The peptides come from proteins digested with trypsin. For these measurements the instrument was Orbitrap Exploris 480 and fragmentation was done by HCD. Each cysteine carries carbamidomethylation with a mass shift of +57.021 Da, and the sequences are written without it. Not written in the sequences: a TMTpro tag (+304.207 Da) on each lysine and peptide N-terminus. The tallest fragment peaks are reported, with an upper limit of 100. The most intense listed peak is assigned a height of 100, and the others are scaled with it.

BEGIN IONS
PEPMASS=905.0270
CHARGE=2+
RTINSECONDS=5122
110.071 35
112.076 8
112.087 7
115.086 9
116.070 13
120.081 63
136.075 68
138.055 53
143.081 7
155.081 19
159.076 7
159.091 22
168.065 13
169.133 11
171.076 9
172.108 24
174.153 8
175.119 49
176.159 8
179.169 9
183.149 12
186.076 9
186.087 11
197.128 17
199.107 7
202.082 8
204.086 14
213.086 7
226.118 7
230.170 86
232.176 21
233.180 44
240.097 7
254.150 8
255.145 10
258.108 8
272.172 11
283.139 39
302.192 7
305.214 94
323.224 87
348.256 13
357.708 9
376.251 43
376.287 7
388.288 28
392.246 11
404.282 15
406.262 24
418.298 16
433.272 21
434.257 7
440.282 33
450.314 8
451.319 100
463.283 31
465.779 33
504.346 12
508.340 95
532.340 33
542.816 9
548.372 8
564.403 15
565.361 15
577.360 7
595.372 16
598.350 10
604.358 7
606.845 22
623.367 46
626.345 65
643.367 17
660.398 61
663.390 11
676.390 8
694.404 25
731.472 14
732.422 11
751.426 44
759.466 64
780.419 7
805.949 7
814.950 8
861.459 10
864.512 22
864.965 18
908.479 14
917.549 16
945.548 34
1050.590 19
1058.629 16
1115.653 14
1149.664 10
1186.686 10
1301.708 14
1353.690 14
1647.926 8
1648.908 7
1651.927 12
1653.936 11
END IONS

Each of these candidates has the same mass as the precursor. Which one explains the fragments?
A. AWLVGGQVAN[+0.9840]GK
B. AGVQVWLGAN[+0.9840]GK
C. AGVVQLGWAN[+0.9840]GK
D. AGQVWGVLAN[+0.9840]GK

Candidate B: AGVQVWLGAN[+0.9840]GK. Matched b and y ion counts: 8 for A, 18 for B, 12 for C and 11 for D.

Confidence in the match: 0.99
Peak labels: immonium W (159.091), whole tag (305.214), a1 (348.256), b1 (376.251), b2 (433.272), y1 (451.319), a3 (504.346), y2 (508.340), b3 (532.340), y3 (623.367), b4-NH3 (643.367), b4 (660.398), y4-H2O (676.390), y4 (694.404), a5 (731.472), y5 (751.426), b5 (759.466), y6 (864.512), a6 (917.549), b6 (945.548), y7 (1050.590), b7 (1058.629), b8 (1115.653), y8 (1149.664), b9 (1186.686), b10 (1301.708)